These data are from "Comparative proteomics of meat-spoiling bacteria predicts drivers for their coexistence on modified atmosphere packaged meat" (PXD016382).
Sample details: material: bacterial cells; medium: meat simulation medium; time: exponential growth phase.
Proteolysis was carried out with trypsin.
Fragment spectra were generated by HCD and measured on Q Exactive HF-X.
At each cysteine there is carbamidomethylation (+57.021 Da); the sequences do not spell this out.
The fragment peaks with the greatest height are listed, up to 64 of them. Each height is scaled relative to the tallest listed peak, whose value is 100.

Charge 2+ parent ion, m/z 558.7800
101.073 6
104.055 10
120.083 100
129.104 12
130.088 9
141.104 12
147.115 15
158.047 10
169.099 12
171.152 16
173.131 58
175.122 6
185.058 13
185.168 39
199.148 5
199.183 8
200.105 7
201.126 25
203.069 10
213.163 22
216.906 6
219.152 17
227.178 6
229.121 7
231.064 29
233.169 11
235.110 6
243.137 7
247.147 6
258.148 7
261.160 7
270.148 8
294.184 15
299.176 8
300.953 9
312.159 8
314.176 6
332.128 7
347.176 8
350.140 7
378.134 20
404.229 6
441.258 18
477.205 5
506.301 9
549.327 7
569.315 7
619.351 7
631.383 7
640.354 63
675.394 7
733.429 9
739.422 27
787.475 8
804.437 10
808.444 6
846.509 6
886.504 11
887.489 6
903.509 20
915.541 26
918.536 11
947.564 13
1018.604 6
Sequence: N(+0.98)DFVAQFFK [98%]
Modified residues: deamidation on N1; Elemental formula: C54H73N11O15; Calculated monoisotopic mass: 1115.5288 Da; Precursor mass error: +14.9 ppm; Intensity explained: 42%; Bonds covered: 7 of 8; Protein: Carnitine transport ATP-binding protein OpuCA (opuCA, A0A1D2LR35); Protein's organism: Brochothrix thermosphacta; Observed mass: 1115.545 Da
Fragment assignments: 120.083: imm. F, 640.354: y5, 231.064: b2, 739.422: y6, 378.134: b3, 441.258: y3, 147.115: y1, 294.184: y2, 129.104: y1-18, 886.504: y7, 203.069: a2, 130.088: y1-17, 347.176: int. AQF, 299.176: int. VAQ, 350.140: a3, 569.315: y4, 101.073: imm. Q, 477.205: b4